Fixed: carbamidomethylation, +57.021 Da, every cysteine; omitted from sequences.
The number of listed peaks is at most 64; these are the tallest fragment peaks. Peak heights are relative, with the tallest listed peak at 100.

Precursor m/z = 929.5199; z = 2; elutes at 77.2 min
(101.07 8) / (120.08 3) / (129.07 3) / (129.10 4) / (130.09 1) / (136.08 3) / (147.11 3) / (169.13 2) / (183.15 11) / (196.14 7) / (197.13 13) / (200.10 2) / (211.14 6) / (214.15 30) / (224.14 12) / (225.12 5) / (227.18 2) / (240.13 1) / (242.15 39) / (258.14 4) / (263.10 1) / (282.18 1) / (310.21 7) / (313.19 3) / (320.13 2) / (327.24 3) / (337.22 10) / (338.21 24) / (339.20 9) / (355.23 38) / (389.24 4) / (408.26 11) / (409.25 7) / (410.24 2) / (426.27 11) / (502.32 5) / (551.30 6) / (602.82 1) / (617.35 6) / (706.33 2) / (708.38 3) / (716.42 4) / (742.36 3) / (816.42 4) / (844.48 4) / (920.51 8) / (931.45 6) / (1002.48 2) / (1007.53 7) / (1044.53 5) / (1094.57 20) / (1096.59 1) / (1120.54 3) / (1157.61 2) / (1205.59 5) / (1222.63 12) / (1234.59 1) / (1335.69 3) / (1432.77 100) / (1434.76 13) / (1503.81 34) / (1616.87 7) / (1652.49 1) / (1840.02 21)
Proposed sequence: QLIAPIQSYQVDLIEK
Chance of being right: 99%
Molecular formula: C85H140N20O26 | Calculated monoisotopic mass: 1857.0248 Da | Error: +0.3 ppm | Share of listed intensity explained: 80% | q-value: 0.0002 | Species: Drosophila melanogaster | Observed mass: 1857.025 Da | Residues whose order the peaks leave open: Q1-L2, I14-E15
Peak labels:
* 101.07 = a1+
* 129.10 = y1-H2O+
* 130.09 = y1-NH3+
* 136.08 = immonium Y
* 147.11 = y1+
* 183.15 = internal-PI-CO
* 211.14 = internal-PI
* 214.15 = a2+
* 224.14 = b2-H2O+
* 225.12 = b2-NH3+
* 227.18 = internal-LI
* 242.15 = b2+
* 258.14 = y2-H2O+
* 282.18 = internal-IAP
* 327.24 = a3+
* 337.22 = b3-H2O+
* 338.21 = b3-NH3+
* 339.20 = internal-PIQ
* 355.23 = b3+
* 389.24 = y3+
* 408.26 = b4-H2O+
* 409.25 = b4-NH3+
* 410.24 = internal-APIQ
* 426.27 = b4+
* 502.32 = y4+
* 602.82 = y10-H2O++
* 617.35 = y5+
* 708.38 = y12-NH3++
* 716.42 = y6+
* 844.48 = y7+
* 920.51 = p-H2O++
* 1007.53 = y8+
* 1094.57 = y9+
* 1205.59 = y10-NH3+
* 1222.63 = y10+
* 1335.69 = y11+
* 1432.77 = y12+
* 1503.81 = y13+
* 1616.87 = y14+

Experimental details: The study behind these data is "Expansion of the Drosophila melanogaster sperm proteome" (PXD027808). Organism of origin: Drosophila melanogaster. Sample details: strain: w1118; material: sperm from seminal vesicles; time: 7 days old; medium: cornmeal medium. Proteolytic enzyme: trypsin. Tandem mass spectra were obtained on Q Exactive.